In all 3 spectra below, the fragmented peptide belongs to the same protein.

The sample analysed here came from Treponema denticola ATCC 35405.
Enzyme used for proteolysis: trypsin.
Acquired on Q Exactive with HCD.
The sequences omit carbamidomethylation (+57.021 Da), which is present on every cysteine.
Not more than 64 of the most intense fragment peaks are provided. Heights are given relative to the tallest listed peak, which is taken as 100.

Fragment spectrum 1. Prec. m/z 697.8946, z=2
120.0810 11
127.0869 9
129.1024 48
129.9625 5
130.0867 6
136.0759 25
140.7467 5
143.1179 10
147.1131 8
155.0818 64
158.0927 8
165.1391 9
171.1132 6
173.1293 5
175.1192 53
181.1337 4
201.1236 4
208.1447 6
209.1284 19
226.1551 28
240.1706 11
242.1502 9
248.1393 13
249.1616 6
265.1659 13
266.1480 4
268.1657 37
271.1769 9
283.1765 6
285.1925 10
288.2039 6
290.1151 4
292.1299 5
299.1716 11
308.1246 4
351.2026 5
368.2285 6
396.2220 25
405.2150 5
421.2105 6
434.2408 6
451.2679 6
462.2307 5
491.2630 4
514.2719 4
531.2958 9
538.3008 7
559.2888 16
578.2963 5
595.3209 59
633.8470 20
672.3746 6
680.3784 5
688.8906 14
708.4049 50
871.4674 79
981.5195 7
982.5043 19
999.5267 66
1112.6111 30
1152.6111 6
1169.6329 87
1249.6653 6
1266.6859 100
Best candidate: KPGLQYIGSYIR, secure, 99%
Identified fragments: y1 at 175.1192; y2 at 288.2039; y3 at 451.2679; y4 at 538.3008; y5 at 595.3209; y6 at 708.4049; y7 at 871.4674; y8 at 999.5267; y9 at 1112.6111; y10 at 1169.6329; y11 at 1266.6859; y11^2+ at 633.8470; b2 at 226.1551; b3 at 283.1765; y1-NH3 at 158.0927; y2-NH3 at 271.1769; y3-NH3 at 434.2408; y5-NH3 at 578.2963; y8-H2O at 981.5195; y8-NH3 at 982.5043; y8-H2O^2+ at 491.2630; y10-NH3 at 1152.6111; y11-NH3 at 1249.6653; b2-H2O at 208.1447; b2-NH3 at 209.1284; b3-H2O at 265.1659; b3-NH3 at 266.1480; prec-H2O^2+ at 688.8906; int. PG-CO at 127.0869; int. GL-CO at 143.1179; int. PG at 155.0818; int. GL at 171.1132; int. LQ at 242.1502; int. PGL at 268.1657; int. GSY-H2O at 290.1151; int. QY at 292.1299; int. GLQ at 299.1716; int. GSY at 308.1246; int. PGLQ at 396.2220; int. LQY at 405.2150; int. YIGS at 421.2105; int. PGLQY at 559.2888; int. PGLQYI at 672.3746; imm(Y) at 136.0759

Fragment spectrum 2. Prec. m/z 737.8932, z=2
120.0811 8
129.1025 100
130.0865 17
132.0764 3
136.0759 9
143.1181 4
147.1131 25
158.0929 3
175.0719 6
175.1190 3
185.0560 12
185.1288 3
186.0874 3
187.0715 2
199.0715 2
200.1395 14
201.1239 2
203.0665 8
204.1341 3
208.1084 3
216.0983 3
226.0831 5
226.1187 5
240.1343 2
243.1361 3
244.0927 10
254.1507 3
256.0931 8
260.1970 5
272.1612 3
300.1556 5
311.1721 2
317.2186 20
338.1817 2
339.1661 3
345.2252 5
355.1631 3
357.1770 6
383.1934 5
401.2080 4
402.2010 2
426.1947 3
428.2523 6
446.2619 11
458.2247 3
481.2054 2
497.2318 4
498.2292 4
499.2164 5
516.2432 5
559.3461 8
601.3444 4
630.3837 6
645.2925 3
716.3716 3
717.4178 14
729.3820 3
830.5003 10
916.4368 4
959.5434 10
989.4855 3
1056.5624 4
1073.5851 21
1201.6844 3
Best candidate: DSAKNELSALEGIK, secure, 99%
Identified fragments: y1 at 147.1131; y2 at 260.1970; y3 at 317.2186; y4 at 446.2619; y5 at 559.3461; y6 at 630.3837; y7 at 717.4178; y8 at 830.5003; y9 at 959.5434; y10 at 1073.5851; y11 at 1201.6844; y11^2+ at 601.3444; b2 at 203.0665; b4 at 402.2010; b5 at 516.2432; b9 at 916.4368; y1-H2O at 129.1025; y1-NH3 at 130.0865; y4-H2O at 428.2523; y10-NH3 at 1056.5624; b2-H2O at 185.0560; b3-H2O at 256.0931; b5-H2O at 498.2292; b5-NH3 at 499.2164; a2 at 175.0719; prec-NH3^2+ at 729.3820; int. AL at 185.1288; int. EG at 187.0715; int. AK at 200.1395; int. LS at 201.1239; int. NE-CO at 216.0983; int. NE-H2O at 226.0831; int. EL at 243.1361; int. NE at 244.0927; int. LSA-H2O at 254.1507; int. LSA at 272.1612; int. LEG at 300.1556; int. NEL-H2O at 339.1661; int. NEL at 357.1770

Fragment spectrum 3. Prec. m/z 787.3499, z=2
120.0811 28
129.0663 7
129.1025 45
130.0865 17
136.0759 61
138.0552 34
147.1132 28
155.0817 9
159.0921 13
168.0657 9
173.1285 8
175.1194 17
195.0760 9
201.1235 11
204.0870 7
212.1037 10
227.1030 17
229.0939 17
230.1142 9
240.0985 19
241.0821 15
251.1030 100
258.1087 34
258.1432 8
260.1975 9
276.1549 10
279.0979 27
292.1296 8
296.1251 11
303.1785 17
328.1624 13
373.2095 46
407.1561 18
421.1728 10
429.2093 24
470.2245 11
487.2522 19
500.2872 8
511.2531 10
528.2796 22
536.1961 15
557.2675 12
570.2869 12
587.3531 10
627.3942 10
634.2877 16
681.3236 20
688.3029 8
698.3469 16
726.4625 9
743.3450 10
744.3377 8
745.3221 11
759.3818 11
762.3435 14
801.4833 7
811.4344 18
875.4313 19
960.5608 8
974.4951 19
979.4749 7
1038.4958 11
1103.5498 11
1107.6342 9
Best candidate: DYQEYIQM(ox)NPEK, secure, 99%
Identified fragments: y1 at 147.1132; y2 at 276.1549; y3 at 373.2095; y4 at 487.2522; y5 at 634.2877; y6 at 762.3435; y7 at 875.4313; y8 at 1038.4958; b2 at 279.0979; b3 at 407.1561; b4 at 536.1961; y1-H2O at 129.1025; y1-NH3 at 130.0865; y2-H2O at 258.1432; y4-NH3 at 470.2245; y5-CH4SO at 570.2869; y6-CH4SO at 698.3469; y6-H2O at 744.3377; y6-NH3 at 745.3221; y7-CH4SO at 811.4344; y7-H2O^2+ at 429.2093; y8-CH4SO at 974.4951; a2 at 251.1030; int. NP at 212.1037; int. PE at 227.1030; int. QE-CO at 230.1142; int. QE-H2O at 240.0985; int. QE at 258.1087; int. YQ at 292.1296; int. YQE at 421.1728; imm(Y) at 136.0759

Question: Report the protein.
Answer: Lipoprotein (TDE_0753, Q73PP4).

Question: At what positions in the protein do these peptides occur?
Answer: DYQEYIQMNPEK (72-83), KPGLQYIGSYIR (151-162), DSAKNELSALEGIK (174-187).

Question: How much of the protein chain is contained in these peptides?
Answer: Together they cover 38 out of 212 residues (18%).